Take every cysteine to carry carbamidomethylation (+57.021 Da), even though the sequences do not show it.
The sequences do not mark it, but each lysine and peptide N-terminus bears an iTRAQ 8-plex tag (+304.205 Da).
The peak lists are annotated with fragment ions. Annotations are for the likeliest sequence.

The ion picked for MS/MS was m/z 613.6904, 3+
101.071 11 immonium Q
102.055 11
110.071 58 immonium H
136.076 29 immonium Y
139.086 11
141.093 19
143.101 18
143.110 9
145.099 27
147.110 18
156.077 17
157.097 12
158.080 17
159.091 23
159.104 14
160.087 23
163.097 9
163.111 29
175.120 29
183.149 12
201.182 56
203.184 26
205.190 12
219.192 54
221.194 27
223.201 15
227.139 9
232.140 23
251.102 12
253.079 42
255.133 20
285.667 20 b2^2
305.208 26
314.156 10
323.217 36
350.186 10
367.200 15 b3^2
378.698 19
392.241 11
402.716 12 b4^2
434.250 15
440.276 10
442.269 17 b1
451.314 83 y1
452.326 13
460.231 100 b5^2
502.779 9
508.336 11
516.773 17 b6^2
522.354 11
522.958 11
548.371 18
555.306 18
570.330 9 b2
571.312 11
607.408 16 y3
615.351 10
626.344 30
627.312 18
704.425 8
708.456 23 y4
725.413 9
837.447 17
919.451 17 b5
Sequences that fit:
1) HQYADLVTGVK (confidence 99%)
Modifications: only the fixed ones
Molecular formula: C69[13C]14H135N21[15N]2O23
Monoisotopic mass: 1838.0512 Da
Backbone bonds with an ion: 9 of 10
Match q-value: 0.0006
Observed mass: 1838.049 Da
Order taken from the database: G9-V10

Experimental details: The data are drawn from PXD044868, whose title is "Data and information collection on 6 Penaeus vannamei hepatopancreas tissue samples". The sample under study is from Penaeus vannamei. Recorded for this sample: material: hepatopancreas; treatment: white spot syndrome virus infection; time: 12 h post infection. Cleaved with trypsin. Instrument = Q Exactive HF.